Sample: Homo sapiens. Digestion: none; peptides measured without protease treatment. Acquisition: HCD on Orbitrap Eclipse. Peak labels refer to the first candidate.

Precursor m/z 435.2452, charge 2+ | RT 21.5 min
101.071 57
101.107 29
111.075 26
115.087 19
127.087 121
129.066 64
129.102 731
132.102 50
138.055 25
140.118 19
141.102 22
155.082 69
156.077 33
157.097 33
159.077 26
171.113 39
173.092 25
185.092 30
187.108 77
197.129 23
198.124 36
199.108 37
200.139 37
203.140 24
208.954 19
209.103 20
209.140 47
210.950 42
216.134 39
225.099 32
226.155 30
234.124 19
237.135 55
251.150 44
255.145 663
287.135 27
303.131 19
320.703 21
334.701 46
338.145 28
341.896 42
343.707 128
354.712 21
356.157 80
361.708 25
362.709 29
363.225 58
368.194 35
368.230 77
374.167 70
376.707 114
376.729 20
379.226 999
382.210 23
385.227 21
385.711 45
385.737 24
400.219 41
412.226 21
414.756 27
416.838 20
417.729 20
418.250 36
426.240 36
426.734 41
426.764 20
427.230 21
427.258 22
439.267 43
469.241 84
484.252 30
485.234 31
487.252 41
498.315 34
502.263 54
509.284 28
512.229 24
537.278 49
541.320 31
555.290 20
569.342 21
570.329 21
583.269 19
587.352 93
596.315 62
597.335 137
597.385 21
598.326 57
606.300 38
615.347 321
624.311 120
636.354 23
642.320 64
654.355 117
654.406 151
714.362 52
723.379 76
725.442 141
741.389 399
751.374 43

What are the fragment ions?
255.15 (y2 +HV) | 368.23 (y3 +L) | 439.27 (y4 +A) | 597.34 (y6 +GT) | 654.36 (y7 +G) | 741.39 (y8 +S) | 216.13 (b2 +KS) | 502.26 (b6) | 615.35 (b7 +L) | 376.71 (b8^2 +H) | 237.14 (y2-H2O) | 723.38 (y8-H2O) | 198.12 (b2-H2O) | 199.11 (b2-NH3) | 484.25 (b6-H2O) | 485.23 (b6-NH3) | 368.19 (b8-NH3^2) | 101.11 (a1) | 587.35 (a7) | 426.24 (parent-H2O^2) | 426.73 (parent-NH3^2) | 287.14 (internal-GGTA) | 303.13 (internal-SGGT)

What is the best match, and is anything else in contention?
KSGGTALHV - 99%

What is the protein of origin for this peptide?
Protein phosphatase 1 regulatory subunit 12A (PPP1R12A, O14974), residues 197 to 205.